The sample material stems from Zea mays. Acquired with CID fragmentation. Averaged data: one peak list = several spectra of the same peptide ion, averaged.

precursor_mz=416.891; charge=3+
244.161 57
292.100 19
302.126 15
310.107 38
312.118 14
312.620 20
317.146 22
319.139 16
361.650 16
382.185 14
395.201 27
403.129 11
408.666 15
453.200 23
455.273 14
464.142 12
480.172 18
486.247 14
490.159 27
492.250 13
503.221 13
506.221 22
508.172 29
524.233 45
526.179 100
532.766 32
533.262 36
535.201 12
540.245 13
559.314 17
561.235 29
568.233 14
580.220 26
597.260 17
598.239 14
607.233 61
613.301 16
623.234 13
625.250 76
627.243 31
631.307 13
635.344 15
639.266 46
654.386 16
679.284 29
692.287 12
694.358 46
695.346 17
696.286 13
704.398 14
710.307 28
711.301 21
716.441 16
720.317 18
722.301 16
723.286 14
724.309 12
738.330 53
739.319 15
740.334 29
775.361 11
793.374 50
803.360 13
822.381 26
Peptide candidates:
1) ALGDHTDVPVPK [probable]
Modifications: none
Molecular formula: C55H89N15O18
Monoisotopic mass: 1247.6510 Da
Intensity explained: 13%
Order not shown by the fragments: A1-L2, G3-T6, V8-V10, P11-K12
Fragment ions:
- y2, 244.161
- y10++, 532.766
- y10++ isotope, 533.262
- y6, 654.386
- b7-H2O, 692.287
- b7, 710.307
- b7 isotope, 711.301